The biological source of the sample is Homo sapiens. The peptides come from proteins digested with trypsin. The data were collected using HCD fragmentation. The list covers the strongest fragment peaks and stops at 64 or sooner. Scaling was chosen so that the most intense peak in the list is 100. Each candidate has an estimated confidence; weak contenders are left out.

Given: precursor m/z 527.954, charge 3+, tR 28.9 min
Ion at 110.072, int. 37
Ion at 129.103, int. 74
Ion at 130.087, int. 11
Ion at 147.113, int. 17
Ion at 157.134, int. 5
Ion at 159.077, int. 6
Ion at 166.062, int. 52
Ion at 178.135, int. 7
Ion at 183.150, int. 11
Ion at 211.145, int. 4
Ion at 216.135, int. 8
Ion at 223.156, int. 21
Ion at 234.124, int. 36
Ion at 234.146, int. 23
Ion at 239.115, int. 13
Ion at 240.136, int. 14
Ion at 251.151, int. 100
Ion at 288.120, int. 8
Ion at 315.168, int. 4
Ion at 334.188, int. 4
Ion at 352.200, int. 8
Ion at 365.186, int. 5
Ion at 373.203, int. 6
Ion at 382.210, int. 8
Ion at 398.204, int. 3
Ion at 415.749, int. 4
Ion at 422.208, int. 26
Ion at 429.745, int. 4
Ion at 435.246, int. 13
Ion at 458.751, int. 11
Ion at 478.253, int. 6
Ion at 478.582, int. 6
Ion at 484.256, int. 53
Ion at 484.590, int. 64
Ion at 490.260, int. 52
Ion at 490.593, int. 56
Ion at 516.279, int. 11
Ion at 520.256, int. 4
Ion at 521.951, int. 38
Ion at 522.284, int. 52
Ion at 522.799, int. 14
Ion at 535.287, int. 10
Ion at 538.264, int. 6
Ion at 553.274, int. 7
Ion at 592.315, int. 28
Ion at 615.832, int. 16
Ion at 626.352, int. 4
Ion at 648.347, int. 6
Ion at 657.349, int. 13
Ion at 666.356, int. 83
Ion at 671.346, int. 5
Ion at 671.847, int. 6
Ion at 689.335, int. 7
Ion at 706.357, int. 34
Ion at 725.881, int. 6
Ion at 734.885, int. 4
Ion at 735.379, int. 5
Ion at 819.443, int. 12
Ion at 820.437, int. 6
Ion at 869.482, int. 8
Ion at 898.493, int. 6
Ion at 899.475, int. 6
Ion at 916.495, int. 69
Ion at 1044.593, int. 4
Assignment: IHTGEKPLNGIGMSK
Match probability: 99%
Modified residues: none
Calculated mass: 1580.8345 Da
Backbone bonds with an ion: 12 of 14
Species: Homo sapiens
Matched peaks:
imm(H) 110.072
y1-H2O 129.103
y1-NH3 130.087
y1 147.113
int(TG) 159.077
int(PL-CO) 183.150
int(PL) 211.145
y2-H2O 216.135
a2 223.156
y2 234.146
int(HT) 239.115
b2 251.151
int(TGE) 288.120
int(GEK) 315.168
b3-H2O 334.188
b3 352.200
y3 365.186
b7-H2O++ 373.203
b7++ 382.210
y4 422.208
b8-H2O++ 429.745
y9++ 458.751
y14+++ 490.260
y14+++ iso1 490.593
b5-H2O 520.256
precursor-H2O+++ 521.951
precursor-H2O+++ iso1 522.284
y10++ 522.799
b5 538.264
y6 592.315
y12++ 615.832
b6-H2O 648.347
y13-H2O++ 657.349
b6 666.356
y7-NH3 689.335
y7 706.357
y14-H2O++ 725.881
y14++ 734.885
y8 819.443
y9-NH3 899.475
y9 916.495
y10 1044.593